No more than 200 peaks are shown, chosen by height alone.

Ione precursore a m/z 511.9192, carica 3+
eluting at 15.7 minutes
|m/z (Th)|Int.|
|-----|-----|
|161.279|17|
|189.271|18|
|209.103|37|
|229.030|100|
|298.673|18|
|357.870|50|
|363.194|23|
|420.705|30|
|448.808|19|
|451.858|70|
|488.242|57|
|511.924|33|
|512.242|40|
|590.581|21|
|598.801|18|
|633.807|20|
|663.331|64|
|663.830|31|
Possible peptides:
#1 AHELKDDEHQRR - 90%
Modified residues: none
Chemical formula: C62H100N24O22
Theoretical neutral mass: 1532.7444 Da
Intensity explained: 47%
Bonds covered: 6 of 11
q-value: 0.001
Protein match: AFG1-like ATPase (AFG1L, Q8WV93)
Species: Homo sapiens
Precursor neutral mass: 1532.736 Da
Identified fragments: 298.673 is y4^2 | 363.194 is y5^2 +E | 420.705 is y6^2 +D | 598.801 is y9^2 +LKD | 663.331 is y10^2 +E | 488.242 is y11^3 +H | 209.103 is b2 +AH | 511.924 is prec^3 | 663.830 is y10^2 M+1

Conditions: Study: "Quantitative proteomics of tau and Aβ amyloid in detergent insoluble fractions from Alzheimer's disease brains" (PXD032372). In terms of species, the sample is from Homo sapiens. Recorded for this sample: material: frontal cortex; clinical group: Alzheimer's disease. Enzyme used for proteolysis: trypsin. Fragmentation by HCD; spectra measured on Orbitrap Eclipse.